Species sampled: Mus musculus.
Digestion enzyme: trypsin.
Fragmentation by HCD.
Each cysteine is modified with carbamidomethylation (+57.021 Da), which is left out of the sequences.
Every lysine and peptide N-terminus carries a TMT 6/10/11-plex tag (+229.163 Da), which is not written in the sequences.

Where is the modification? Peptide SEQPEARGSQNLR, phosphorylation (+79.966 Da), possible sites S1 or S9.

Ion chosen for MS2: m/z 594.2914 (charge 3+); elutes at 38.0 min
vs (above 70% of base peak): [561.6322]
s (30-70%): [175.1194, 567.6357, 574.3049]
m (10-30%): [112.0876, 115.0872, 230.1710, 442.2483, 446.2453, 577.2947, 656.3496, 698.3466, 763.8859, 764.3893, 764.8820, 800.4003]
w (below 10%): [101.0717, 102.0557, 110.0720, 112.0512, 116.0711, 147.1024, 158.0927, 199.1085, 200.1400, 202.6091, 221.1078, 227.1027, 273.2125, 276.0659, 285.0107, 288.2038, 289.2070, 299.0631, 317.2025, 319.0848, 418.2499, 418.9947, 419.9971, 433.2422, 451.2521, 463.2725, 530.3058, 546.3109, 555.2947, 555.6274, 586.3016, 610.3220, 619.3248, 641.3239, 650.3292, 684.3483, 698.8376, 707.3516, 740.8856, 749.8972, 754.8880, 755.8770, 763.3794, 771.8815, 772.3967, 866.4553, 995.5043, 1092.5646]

Modified at S9: SEQPEARGS[Phospho]QNLR. What is seen for b2 at 446.2453, b3 at 574.3049 and b5 at 800.4003 fits S9 and does not fit S1.

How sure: 99%
What each peak is: 101.0717 Imm-Q; 102.0557 Imm-E; 112.0876 Imm-R-NH3; 158.0927 y1-NH3; 175.1194 y1; 199.1085 internal PE-CO; 227.1027 internal PE; 230.1710 whole tag; 288.2038 y2; 289.2070 a1; 317.2025 b1; 418.2499 a2; 442.2483 y8-H3PO4(2+); 446.2453 b2; 530.3058 y4; 546.3109 a3; 555.2947 y10-H3PO4(2+); 561.6322 precursor-H3PO4(3+); 574.3049 b3; 577.2947 b9-H3PO4(2+); 619.3248 y11-H3PO4(2+); 641.3239 b10-H3PO4(2+); 656.3496 y6-H3PO4; 698.3466 b11-H3PO4(2+); 754.8880 b12-H3PO4(2+); 800.4003 b5